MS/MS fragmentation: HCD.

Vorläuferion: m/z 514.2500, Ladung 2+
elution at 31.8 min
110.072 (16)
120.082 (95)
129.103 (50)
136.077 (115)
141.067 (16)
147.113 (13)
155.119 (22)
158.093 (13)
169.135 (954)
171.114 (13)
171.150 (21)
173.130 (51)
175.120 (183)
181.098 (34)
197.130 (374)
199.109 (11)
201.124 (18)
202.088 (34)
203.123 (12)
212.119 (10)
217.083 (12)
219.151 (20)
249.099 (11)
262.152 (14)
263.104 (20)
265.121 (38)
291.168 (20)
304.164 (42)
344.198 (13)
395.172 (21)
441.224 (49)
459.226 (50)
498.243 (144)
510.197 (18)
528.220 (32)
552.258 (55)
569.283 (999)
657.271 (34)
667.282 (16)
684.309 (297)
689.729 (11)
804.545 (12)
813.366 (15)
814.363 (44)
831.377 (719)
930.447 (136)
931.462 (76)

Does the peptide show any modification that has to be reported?
Negative.

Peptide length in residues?
Number of residues: 9.

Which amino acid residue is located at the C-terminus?
Arginine, symbol R.

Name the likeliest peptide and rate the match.
PVFDAGHER 90%

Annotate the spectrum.
175.120 is y1, 304.164 is y2, 441.224 is y3, 498.243 is y4, 569.283 is y5, 684.309 is y6, 831.377 is y7, 930.447 is y8, 197.130 is b2, 344.198 is b3, 459.226 is b4, 158.093 is y1-NH3, 552.258 is y5-NH3, 667.282 is y6-NH3, 813.366 is y7-H2O, 169.135 is a2, 263.104 is internal-FD, 395.172 is internal-AGHE, 110.072 is immonium H, 120.082 is immonium F

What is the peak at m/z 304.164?
Assignment for m/z 304.164: y2, i.e. the last 2 residues (ER), charge 1+.

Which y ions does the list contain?
y1, y2, y3, y4, y5, y6, y7 and y8.

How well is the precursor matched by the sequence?
m/z (calc) = 514.2514; error = -2.8 ppm.